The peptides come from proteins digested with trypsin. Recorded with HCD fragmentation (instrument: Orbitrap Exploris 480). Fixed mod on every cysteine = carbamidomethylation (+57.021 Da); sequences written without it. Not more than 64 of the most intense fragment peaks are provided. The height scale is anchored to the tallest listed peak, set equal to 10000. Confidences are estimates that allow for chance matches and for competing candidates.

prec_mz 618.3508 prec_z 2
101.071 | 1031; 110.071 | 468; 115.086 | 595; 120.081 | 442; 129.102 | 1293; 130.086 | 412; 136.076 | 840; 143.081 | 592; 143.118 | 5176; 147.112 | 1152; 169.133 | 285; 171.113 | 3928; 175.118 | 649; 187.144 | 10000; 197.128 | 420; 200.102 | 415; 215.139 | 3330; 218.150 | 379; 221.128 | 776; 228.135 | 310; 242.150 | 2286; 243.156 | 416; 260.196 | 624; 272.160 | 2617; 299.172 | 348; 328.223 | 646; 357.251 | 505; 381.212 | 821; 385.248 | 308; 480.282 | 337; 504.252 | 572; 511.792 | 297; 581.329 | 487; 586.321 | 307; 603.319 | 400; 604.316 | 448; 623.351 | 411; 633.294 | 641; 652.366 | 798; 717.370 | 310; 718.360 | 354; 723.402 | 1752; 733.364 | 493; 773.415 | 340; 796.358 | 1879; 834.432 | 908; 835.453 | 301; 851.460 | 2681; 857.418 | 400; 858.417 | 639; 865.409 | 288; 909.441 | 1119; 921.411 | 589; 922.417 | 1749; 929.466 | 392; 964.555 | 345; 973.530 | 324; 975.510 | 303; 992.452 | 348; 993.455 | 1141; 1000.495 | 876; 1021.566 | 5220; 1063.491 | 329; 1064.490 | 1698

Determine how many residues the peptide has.
Peptide length = 12 residues.

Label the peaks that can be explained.
101.071 = Imm-Q | 115.086 = int(AA-CO) | 129.102 = y1-H2O | 130.086 = y1-NH3 | 136.076 = Imm-Y | 143.081 = int(AA) | 147.112 = y1 | 187.144 = a2 | 197.128 = b2-H2O | 200.102 = int(QA) | 215.139 = b2 | 218.150 = y2 | 272.160 = b3 | 299.172 = int(GIQ) | 357.251 = a4 | 381.212 = y3 | 385.248 = b4 | 480.282 = y4 | 581.329 = y5 | 652.366 = y6 | 723.402 = y7 | 834.432 = y8-NH3 | 851.460 = y8 | 1021.566 = y10

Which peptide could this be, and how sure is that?
TIGIQAATVYAK
Assignment confidence: very strong
Apparently also in the isolation window: AVAAGMNPM[+15.9949]DLK [z=2] - 171.113 = b2 | 242.150 = b3 | 260.196 = y2 | 921.411 = y8 | 992.452 = y9 | 1063.491 = y10